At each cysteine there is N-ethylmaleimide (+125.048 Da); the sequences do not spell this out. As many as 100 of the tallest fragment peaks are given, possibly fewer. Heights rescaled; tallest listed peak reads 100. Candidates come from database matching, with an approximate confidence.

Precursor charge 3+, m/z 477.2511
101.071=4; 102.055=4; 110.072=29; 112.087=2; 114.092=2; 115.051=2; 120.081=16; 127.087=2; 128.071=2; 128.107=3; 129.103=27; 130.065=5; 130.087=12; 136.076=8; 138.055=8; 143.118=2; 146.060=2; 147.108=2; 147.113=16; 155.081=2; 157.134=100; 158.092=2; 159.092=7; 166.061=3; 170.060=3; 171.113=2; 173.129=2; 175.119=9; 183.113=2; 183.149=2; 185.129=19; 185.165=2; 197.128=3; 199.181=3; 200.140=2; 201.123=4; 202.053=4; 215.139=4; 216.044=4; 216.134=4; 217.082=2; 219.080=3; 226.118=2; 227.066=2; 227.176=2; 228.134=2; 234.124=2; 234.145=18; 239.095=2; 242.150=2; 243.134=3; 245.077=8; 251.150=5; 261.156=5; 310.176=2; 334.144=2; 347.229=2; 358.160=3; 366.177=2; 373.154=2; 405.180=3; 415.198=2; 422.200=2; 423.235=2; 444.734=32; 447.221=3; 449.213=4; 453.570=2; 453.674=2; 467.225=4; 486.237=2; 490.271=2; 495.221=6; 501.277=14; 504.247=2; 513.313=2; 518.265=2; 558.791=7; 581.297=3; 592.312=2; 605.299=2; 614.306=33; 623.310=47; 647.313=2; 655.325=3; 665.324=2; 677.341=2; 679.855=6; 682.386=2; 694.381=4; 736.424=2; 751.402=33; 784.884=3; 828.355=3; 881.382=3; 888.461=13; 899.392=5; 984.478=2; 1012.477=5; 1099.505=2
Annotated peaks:
imm(E): 102.06
imm(H): 110.07
y1-H2O+: 129.10
y1-NH3+: 130.09
int GL-CO: 143.12
y1+: 147.11
a2+: 157.13
int GL: 171.11
b2+: 185.13
y4-NH3++: 201.12
int IE-CO: 215.14
y2-H2O+: 216.13
int ED-CO: 217.08
int ED-H2O: 227.07
y2+: 234.15
int IE: 243.13
int ED: 245.08
int IH: 251.15
int GLM(diox): 334.14
y3+: 347.23
int IED: 358.16
int DIH: 366.18
int GLM(diox)A: 405.18
y8++: 444.73
y12+++: 453.57
int EDIH: 495.22
y9++: 501.28
y10++: 558.79
y5+: 581.30
y11-H2O++: 614.31
y11++: 623.31
y12++: 679.86
y6+: 694.38
y7+: 751.40
y8+: 888.46
a9+: 984.48
b9+: 1012.48
Sequences that fit: {"AIEDIHGLM(diox)ALSK": 0.90}
Modified residues: dioxidation on M9; Molecular formula: C61H104N16O21S; Calculated monoisotopic mass: 1428.7283 Da; Precursor mass error: +2.2 ppm; Taxon: Drosophila melanogaster; Order taken from the database: none

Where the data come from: Sampled organism(s): Drosophila melanogaster. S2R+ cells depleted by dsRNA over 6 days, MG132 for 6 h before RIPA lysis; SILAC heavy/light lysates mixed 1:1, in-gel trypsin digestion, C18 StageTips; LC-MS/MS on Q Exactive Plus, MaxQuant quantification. Conditions of this sample: strain: S2R+; material: cells; genotype: control knockdown (lacZ dsRNA). Digestion protease: trypsin. Instrument and fragmentation method: Q Exactive Plus, HCD.